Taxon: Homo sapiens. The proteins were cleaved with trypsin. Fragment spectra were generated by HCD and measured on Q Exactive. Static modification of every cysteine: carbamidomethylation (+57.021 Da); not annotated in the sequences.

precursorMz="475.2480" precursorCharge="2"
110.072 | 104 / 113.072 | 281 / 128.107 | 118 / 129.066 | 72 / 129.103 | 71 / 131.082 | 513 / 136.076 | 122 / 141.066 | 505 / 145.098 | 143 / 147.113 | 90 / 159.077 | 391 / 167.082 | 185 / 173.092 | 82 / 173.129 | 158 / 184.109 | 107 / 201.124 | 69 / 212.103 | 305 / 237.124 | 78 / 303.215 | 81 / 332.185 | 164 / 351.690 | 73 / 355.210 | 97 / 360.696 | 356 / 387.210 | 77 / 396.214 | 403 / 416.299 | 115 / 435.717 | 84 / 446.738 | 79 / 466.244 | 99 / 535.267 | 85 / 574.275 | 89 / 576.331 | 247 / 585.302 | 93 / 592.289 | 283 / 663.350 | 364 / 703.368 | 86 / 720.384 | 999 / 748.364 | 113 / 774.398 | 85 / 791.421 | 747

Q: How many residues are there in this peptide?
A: Residue count: 9.

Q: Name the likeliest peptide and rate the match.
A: {"GTAGSCLRK": 0.99}

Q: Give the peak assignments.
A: 720.384 y6, 791.421 y7, 131.082 a2, 141.066 b2-H2O, 396.214 y7 2+, 159.077 b2, 360.696 y6 2+, 212.103 b3-H2O, 576.331 y4, 332.185 y5 2+, 145.098 TA-CO internal, 416.299 y3, 466.244 parent-H2O 2+, 147.113 y1, 774.398 y7-NH3, 173.092 TA internal, 303.215 y2, 446.738 y8 2+, 387.210 y7-H2O 2+, 351.690 y6-H2O 2+, 129.066 AG internal, 129.103 y1-H2O

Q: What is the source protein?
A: Collagen alpha-1(IV) chain (COL4A1, P02462), residues 1488 to 1496.

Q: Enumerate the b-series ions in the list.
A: b2.